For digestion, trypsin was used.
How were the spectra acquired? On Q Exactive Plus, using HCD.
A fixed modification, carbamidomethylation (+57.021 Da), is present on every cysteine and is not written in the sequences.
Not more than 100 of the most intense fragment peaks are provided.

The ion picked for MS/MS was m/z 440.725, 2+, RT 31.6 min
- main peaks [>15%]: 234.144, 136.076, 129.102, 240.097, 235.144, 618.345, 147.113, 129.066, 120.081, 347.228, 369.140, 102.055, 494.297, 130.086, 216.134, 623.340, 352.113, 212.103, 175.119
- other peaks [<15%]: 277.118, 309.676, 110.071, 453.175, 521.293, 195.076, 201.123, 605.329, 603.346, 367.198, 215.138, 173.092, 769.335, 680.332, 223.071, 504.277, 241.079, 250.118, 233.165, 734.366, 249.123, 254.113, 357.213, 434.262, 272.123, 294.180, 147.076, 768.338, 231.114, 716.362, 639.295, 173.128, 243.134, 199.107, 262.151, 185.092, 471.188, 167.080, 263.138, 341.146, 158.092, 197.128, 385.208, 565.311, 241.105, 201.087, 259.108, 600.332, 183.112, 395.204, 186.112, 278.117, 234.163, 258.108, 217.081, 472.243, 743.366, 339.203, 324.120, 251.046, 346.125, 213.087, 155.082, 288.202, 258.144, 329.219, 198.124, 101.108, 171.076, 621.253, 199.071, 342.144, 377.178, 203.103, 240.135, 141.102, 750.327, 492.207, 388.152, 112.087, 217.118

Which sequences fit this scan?
EQEFISK
Reliability: high

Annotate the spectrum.
- immonium K, 101.108
- a1, 102.055
- immonium F, 120.081
- y1-H2O, 129.102
- y1-NH3, 130.086
- y1, 147.113
- y2-H2O, 216.134
- y2-NH3, 217.118
- y2, 234.144
- b2-H2O, 240.097
- b2-NH3, 241.079
- b2, 258.108
- y3-H2O, 329.219
- y3, 347.228
- y6-H2O++, 367.198
- b3-H2O, 369.140
- y4, 494.297
- y5-H2O, 605.329
- y5, 623.340
- y6-NH3, 734.366